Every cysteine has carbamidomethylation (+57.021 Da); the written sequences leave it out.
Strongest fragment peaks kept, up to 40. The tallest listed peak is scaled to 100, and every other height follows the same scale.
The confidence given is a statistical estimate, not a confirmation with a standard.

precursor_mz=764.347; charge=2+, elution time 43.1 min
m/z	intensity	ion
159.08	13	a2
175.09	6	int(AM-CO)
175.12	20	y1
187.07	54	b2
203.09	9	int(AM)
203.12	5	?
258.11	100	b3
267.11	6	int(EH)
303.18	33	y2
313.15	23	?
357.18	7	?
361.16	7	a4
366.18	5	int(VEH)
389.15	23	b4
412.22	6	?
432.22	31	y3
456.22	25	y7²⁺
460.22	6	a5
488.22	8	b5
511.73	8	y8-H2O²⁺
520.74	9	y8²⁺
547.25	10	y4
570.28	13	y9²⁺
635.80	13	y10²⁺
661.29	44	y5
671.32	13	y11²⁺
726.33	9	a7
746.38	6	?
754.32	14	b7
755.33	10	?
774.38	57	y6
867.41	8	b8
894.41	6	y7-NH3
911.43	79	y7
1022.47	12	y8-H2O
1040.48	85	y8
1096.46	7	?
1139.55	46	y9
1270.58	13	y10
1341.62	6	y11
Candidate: GEAMVEHLNDEQR
Confidence in the match: 0.99
Modified residues: none
Formula: C61H98N20O24S
Matched intensity: 92%
Cleavages seen: 11 of 12
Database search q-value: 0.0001
Species: Bombyx mori
Measured neutral mass: 1526.679 Da
Residues whose order the peaks leave open: G1-E2

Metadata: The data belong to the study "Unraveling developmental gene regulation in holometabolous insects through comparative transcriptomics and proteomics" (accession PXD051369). Source species: Bombyx mori. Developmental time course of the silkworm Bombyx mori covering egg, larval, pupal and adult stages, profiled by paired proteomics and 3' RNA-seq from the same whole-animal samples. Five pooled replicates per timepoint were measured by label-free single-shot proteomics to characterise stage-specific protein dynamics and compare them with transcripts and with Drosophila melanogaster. Conditions of this sample: material: whole animal; time: egg, freshly laid (white); stage: egg. Proteins were cut into peptides with trypsin. Note that the data were acquired on Orbitrap Exploris 480 with HCD fragmentation.